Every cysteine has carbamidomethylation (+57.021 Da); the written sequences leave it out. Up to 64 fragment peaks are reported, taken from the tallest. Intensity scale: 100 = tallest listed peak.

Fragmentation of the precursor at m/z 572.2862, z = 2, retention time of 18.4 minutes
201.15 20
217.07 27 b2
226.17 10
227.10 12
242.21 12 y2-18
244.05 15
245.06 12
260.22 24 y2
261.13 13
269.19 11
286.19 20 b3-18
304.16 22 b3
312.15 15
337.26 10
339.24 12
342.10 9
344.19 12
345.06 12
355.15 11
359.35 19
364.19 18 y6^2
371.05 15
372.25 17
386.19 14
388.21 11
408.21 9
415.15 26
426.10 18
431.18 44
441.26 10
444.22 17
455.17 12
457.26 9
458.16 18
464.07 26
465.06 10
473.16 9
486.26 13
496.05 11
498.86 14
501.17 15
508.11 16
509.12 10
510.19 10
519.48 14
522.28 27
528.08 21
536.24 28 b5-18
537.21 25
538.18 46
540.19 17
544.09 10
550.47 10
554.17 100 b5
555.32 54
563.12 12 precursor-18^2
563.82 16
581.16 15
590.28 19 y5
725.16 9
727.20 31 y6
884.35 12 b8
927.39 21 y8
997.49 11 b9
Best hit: SESIHNSELK [high]
Molecular formula: C47H78N14O19; Calculated monoisotopic mass: 1142.5568 Da; Error: +0.9 ppm; Explained intensity: 31%; Bonds covered: 6 of 9; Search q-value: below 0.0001; Protein: Tetraprenyl-beta-curcumene synthase (ytpB, O34707); Position in protein: 33-42; Protein's organism: Bacillus subtilis; Neutral mass: 1142.558 Da; Residues the ladder does not order: S1-E2, N6-E8

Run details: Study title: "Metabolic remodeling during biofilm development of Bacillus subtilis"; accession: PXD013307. In terms of species, the sample is from Bacillus subtilis subsp. subtilis NCIB 3610 = ATCC 6051 = DSM 10. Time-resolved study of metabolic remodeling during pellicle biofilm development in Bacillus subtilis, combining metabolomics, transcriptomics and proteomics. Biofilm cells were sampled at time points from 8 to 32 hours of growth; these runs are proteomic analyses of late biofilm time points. The sample: strain: NCIB 3610; material: pellicle biofilm cells; time: 28 h. Digestion enzyme: trypsin. Acquired with HCD fragmentation. Expect fragment mass errors of up to 0.5 m/z.